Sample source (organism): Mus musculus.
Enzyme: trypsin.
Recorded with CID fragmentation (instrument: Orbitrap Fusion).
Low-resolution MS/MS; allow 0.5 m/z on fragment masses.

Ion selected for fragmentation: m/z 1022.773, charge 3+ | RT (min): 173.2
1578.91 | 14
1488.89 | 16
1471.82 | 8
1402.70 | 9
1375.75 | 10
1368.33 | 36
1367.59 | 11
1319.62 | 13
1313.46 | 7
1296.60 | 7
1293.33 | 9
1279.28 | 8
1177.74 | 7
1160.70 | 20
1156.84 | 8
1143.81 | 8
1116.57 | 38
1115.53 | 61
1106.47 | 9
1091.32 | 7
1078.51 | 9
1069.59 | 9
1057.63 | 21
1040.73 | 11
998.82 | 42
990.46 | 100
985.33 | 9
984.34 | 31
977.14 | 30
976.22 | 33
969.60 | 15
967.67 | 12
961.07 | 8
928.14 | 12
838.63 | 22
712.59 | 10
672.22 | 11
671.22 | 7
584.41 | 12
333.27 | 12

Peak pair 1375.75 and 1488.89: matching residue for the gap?
The separation is 113.14, consistent with leucine or isoleucine (L/I) at residue mass 113.08.

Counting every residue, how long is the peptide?
It has 25 residues.

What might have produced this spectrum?
[TMT6plex]-GPPEGSETMPYIDES[Phospho]PTMS[Phospho]PQLSAR
Estimated confidence: fairly high, 95%
Not ruled out: none in contention

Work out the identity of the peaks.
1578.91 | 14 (y13)
1488.89 | 16 (b12)
1471.82 | 8 (unassigned)
1402.70 | 9 (unassigned)
1375.75 | 10 (b11)
1368.33 | 36 (unassigned)
1367.59 | 11 (b22 2+)
1319.62 | 13 (unassigned)
1313.46 | 7 (unassigned)
1296.60 | 7 (unassigned)
1293.33 | 9 (y23-H3PO4 2+)
1279.28 | 8 (unassigned)
1177.74 | 7 (unassigned)
1160.70 | 20 (unassigned)
1156.84 | 8 (y19 2+)
1143.81 | 8 (unassigned)
1116.57 | 38 (unassigned)
1115.53 | 61 (unassigned)
1106.47 | 9 (unassigned)
1091.32 | 7 (unassigned)
1078.51 | 9 (unassigned)
1069.59 | 9 (y10-H3PO4)
1057.63 | 21 (unassigned)
1040.73 | 11 (b17-H2O 2+)
998.82 | 42 (b16 2+)
990.46 | 100 (parent-H3PO4 3+)
985.33 | 9 (b8 iso1)
984.34 | 31 (b8)
977.14 | 30 (unassigned)
976.22 | 33 (y16 2+)
969.60 | 15 (y8)
967.67 | 12 (y16-H2O 2+ or b8-NH3)
961.07 | 8 (unassigned)
928.14 | 12 (y15 2+)
838.63 | 22 (y7)
712.59 | 10 (unassigned)
672.22 | 11 (unassigned)
671.22 | 7 (unassigned)
584.41 | 12 (y10 2+)
333.27 | 12 (y3)

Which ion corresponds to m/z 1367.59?
The identity of the m/z 1367.59 peak is b22 2+: the first 22 residues (GPPEGSETMPYIDESPTMSPQL), charge 2+.

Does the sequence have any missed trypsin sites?
The peptide contains none.